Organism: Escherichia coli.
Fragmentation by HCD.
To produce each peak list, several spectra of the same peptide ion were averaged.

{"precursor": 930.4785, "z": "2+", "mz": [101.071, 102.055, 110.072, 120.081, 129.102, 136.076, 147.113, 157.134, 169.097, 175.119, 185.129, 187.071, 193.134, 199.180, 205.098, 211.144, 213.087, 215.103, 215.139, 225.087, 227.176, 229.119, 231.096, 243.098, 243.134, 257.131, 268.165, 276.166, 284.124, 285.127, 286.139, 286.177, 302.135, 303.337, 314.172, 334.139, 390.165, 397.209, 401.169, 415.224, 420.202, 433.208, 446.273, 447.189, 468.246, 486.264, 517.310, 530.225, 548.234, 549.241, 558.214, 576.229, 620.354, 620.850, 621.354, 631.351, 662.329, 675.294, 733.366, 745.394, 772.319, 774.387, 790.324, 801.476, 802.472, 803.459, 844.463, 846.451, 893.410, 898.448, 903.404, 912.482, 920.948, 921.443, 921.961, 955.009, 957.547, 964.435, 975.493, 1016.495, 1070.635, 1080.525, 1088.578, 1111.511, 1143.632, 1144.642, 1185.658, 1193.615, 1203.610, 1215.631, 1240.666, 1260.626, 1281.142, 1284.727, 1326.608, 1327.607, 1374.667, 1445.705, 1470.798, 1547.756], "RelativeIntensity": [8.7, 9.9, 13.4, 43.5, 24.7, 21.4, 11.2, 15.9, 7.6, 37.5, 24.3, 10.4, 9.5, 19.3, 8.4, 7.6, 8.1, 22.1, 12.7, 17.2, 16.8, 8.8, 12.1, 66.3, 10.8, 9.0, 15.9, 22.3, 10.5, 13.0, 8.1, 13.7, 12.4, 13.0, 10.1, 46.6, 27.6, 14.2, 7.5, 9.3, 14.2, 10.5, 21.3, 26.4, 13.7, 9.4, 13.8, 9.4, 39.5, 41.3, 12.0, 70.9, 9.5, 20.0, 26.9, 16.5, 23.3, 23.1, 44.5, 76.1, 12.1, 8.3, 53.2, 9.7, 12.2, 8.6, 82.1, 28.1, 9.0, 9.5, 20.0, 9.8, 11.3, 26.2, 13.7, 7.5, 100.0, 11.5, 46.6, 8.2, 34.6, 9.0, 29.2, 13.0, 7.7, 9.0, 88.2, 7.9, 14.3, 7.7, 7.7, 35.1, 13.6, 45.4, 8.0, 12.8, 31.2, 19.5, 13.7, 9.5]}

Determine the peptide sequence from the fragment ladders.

Taking the precursor at m/z 930.4785 with its charge of 2+, we get a neutral mass of 1858.942 Da.

y ions read from the C-terminal end; the starting point is water plus a proton (19.018):
y1 175.119: +156.101 = R
y2 276.166: +101.047 = T
y4 446.273: +170.107 = a gap that may be A + V, or G + L/I (this step gives no order)
y5 517.310: +71.037 = A
y6 631.351: +114.041 = N
y7 745.394: +114.043 = N
y8 844.463: +99.069 = V
y9 957.547: +113.084 = L/I
y10 1070.635: +113.088 = L/I
y11 1185.658: +115.023 = D
y12 1284.727: +99.069 = V
y ion 1470.798: +186.071 = a gap that may be W, or A + D, or E + G (this step gives no order)
From the last y ion to the intact peptide (MH+): 389.15 = residues not identified by this step

b series, read from the N-terminus, starting from a proton (1.007):
b2 243.098: +242.091 = a gap that may be N + Q (this step gives no order)
b3 390.165: +147.067 = F
b4 447.189: +57.024 = G
b5 576.229: +129.040 = E
b6 675.294: +99.065 = V
b7 790.324: +115.030 = D
b8 903.404: +113.080 = L/I
b9 1016.495: +113.091 = L/I

Result: {242.091}FGEVDLLVNNA{170.107}TR, incomplete where a mass is shown. Read L as L or I.

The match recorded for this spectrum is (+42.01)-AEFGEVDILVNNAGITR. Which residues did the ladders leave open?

(+42.01)-AE accounts for the 242.091 gap (calc. 242.090).
GI accounts for the 170.107 gap (calc. 170.106).
Its calculated mass is 1858.942 Da, and the precursor gives 1858.942.

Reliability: confident, 99%
Assignments:
175.12: y1
276.17: y2
446.27: y4
517.31: y5
631.35: y6
745.39: y7
844.46: y8
957.55: y9
1070.64: y10
1185.66: y11
1284.73: y12
1470.80: y14
243.10: b2
390.17: b3
447.19: b4
576.23: b5
675.29: b6
790.32: b7
903.40: b8
1016.50: b9
225.09: b2-H2O
558.21: b5-H2O
772.32: b7-H2O
1326.61: b12-NH3
215.10: a2
548.23: a5
921.96: precursor-NH3^2+
187.07: internal GE
199.18: internal IL-CO
205.10: internal FG
215.14: internal IT
227.18: internal IL
229.12: internal EV
286.14: internal GEV
334.14: internal EFG
401.17: internal GEVD
433.21: internal FGEV
102.06: Imm-E
120.08: Imm-F
1327.61: b12-NH3 isotope